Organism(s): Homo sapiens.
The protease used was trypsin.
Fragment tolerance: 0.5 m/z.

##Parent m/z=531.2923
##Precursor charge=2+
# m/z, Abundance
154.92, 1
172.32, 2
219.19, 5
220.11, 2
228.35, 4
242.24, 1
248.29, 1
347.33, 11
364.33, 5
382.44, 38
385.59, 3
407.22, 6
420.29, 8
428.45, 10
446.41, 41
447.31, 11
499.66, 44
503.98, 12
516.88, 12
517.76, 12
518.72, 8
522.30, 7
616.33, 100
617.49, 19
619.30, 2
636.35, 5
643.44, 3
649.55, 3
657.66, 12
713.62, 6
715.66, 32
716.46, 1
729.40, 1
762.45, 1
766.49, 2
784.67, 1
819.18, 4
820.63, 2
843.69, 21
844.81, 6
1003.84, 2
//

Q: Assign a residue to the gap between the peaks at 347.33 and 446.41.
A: The difference is 99.08, which corresponds to valine (V), residue mass 99.07.

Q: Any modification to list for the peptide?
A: Yes: oxidation on M2.

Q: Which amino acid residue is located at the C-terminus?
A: That is arginine (R).

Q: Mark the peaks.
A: b2 at 219.19 | b3 at 347.33 | y4 at 420.29 | b4-H2O at 428.45 | b4 at 446.41 | b4 iso1 at 447.31 | y6 at 616.33 | y6 iso1 at 617.49 | y7 at 715.66 | y8 at 843.69 | y8 iso1 at 844.81

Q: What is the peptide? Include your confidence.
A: AM(+15.99)KVPVSTGR (very high, 99%)

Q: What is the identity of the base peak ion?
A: The ion y6 gives the peak at m/z 616.33; it corresponds to the last 6 residues (PVSTGR), charge 1+.

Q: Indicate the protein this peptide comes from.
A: Epiplakin (EPPK1, P58107), residues 1452 to 1461.

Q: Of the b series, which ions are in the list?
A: b2, b3 and b4.